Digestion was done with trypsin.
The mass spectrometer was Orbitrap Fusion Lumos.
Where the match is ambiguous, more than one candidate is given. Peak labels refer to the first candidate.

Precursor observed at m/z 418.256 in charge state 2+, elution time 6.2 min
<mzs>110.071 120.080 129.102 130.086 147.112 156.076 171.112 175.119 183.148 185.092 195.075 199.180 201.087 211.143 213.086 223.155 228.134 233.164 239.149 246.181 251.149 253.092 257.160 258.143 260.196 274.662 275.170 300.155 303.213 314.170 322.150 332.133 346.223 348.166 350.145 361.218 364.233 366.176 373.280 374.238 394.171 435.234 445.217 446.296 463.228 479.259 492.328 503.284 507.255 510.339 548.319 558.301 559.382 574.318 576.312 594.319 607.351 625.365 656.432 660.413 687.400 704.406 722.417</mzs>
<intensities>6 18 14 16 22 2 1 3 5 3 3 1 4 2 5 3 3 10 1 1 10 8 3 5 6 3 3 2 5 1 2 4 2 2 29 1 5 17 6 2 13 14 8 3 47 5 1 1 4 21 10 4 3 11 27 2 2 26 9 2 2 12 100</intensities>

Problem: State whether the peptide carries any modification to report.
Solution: Nope.

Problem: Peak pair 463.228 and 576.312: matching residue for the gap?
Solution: Spacing 113.084 -> leucine or isoleucine (L/I), residue mass 113.084.

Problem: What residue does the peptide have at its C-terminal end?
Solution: Residue: lysine (K).

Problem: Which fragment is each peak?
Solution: H immonium 110.071 | y1-H2O 129.102 | y1-NH3 130.086 | y1 147.112 | a2 183.148 | int PD-CO 185.092 | b2 211.143 | int PD 213.086 | int HL-CO 223.155 | int HL 251.149 | int DH 253.092 | y2 260.196 | int PDH 350.145 | int HLI 364.233 | int DHL 366.176 | y3 373.280 | a4 435.234 | b4-H2O 445.217 | b4 463.228 | int DHLI 479.259 | y4-H2O 492.328 | y4 510.339 | a5 548.319 | b5-H2O 558.301 | b5 576.312 | y5-H2O 607.351 | y5 625.365 | y6-H2O 704.406 | y6 722.417

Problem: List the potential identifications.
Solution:
1. LPDHLIK	very strong